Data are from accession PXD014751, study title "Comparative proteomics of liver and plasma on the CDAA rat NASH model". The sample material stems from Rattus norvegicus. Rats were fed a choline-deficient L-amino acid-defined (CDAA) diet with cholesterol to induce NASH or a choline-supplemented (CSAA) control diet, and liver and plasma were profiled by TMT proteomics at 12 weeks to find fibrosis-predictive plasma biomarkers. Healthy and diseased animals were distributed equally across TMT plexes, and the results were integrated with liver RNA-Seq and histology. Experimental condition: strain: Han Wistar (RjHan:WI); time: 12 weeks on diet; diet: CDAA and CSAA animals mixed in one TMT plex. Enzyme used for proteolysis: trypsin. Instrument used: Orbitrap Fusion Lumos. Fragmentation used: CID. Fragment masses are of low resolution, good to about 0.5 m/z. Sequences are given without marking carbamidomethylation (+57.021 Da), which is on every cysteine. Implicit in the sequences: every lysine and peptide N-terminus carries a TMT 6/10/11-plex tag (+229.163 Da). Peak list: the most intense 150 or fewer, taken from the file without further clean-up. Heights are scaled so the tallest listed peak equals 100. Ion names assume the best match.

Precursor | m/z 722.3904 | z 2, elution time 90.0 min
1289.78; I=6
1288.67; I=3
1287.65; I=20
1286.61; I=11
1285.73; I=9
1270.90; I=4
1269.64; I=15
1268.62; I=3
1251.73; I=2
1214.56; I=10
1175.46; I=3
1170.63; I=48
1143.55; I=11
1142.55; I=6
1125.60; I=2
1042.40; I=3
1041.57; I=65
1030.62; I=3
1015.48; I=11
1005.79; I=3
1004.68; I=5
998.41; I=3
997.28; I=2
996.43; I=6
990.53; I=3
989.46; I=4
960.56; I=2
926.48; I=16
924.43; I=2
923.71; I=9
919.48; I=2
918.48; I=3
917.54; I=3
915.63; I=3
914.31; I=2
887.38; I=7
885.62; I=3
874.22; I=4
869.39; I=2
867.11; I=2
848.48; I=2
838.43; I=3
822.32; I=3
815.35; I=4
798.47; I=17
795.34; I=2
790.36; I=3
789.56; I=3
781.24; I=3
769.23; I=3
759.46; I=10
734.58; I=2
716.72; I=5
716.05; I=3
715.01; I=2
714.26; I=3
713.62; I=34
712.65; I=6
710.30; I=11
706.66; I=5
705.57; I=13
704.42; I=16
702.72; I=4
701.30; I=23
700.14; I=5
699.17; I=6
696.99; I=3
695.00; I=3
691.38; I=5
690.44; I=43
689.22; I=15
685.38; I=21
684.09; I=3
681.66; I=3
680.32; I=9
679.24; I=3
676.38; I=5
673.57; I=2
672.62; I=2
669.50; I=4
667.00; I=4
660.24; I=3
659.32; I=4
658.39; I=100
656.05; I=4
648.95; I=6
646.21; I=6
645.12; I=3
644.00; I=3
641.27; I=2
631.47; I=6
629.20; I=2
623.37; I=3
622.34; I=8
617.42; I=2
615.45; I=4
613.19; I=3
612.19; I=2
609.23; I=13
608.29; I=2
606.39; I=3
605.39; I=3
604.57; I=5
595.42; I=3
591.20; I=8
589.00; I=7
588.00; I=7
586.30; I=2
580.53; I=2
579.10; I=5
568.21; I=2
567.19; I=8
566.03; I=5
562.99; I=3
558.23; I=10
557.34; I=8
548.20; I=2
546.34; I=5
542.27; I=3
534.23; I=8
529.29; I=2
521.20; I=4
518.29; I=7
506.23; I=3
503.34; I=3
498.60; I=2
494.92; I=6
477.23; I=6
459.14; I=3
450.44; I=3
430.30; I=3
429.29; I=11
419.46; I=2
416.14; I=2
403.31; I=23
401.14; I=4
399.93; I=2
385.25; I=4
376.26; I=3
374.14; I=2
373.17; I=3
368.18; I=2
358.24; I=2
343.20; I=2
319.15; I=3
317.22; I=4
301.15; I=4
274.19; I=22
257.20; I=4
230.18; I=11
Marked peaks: 274.19 y2 +VR | 403.31 y3 +E | 518.29 y4 +D | 759.46 y6 +LQ | 1015.48 y8 +QQ | 1143.55 y9 +Q | 301.15 b1 +A | 429.29 b2 +Q | 557.34 b3 +Q | 685.38 b4 +Q | 798.47 b5 +L | 926.48 b6 +Q | 1041.57 b7 +D | 1170.63 b8 +E | 1269.64 b9 +V | 257.20 y2-NH3 | 385.25 y3-H2O | 1125.60 y9-H2O | 1251.73 b9-H2O | 529.29 a3 | 713.62 prec-H2O++ | 430.30 b2 isotope | 1042.40 b7 isotope
Potential peptides:
1) AQQQLQDEVR: secure, 99%
Molecular formula: C57[13C]4H103N18[15N]O21
Precursor error: -1.2 ppm
Intensity explained: 32%
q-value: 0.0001
Observed mass: 1442.766 Da